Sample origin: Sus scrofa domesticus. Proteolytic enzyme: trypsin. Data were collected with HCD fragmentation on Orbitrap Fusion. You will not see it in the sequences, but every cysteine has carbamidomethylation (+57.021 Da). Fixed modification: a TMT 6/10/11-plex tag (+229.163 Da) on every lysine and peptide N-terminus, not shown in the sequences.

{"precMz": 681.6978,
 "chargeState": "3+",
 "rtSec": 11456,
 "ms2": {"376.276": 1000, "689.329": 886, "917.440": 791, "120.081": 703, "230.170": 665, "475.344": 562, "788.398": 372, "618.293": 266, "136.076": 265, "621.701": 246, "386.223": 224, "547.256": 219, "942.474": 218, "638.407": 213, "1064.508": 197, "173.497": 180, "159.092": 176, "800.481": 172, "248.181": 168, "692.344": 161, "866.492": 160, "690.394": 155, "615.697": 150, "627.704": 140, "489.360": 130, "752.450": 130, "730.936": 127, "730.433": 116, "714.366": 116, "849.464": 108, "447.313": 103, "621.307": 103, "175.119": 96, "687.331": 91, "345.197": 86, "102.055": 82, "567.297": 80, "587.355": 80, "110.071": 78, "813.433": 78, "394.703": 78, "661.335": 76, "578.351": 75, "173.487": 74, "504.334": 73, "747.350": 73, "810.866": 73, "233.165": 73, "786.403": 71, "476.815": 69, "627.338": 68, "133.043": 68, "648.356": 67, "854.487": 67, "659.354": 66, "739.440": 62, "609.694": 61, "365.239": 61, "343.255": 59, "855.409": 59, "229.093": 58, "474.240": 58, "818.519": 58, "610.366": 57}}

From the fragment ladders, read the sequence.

Neutral mass 2042.072 Da (precursor m/z 681.6978, 3+).

y ions in order from the C-terminus, measured from water plus a proton (19.018):
y1 376.276: +357.258 = K(+229.16)
y2 475.344: +99.068 = V
y3 638.407: +163.063 = Y
y4 752.450: +114.043 = N
y5 866.492: +114.042 = N
From: last y ion; to: whole peptide (MH+); difference: 1176.59 = a gap, left open

From a start of one proton (1.007), the b ions read from the N-terminal end:
b1 345.197: +344.190 = D with the terminal +229.16
b3 547.256: +202.059 = a gap (could be A + M, or D + S, in either order)
b4 618.293: +71.037 = A
b5 689.329: +71.036 = A
b6 788.398: +99.069 = V
b7 917.440: +129.042 = E
b8 1064.508: +147.068 = F

b 1064.508 plus y 866.492 differs from the neutral mass plus two protons by 113.09 = L/I

Reading, N- to C-terminus: D[gap 202.059]AAVEFLNNYVK (unresolved stretches are given as masses). Leu and Ile weigh the same, so both are written L.

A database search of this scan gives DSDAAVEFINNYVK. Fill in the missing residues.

SD accounts for the 202.059 gap (calc. 202.059).
Peptide mass: 2042.073 Da (calculated).

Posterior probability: 99%
Ion assignments: 376.276 = y1, 475.344 = y2, 638.407 = y3, 752.450 = y4, 866.492 = y5, 345.197 = b1, 547.256 = b3, 618.293 = b4, 689.329 = b5, 788.398 = b6, 917.440 = b7, 1064.508 = b8, 849.464 = y5-NH3, 661.335 = a5, 229.093 = int NN, 102.055 = imm. E, 120.081 = imm. F, 136.076 = imm. Y, 230.170 = tag ion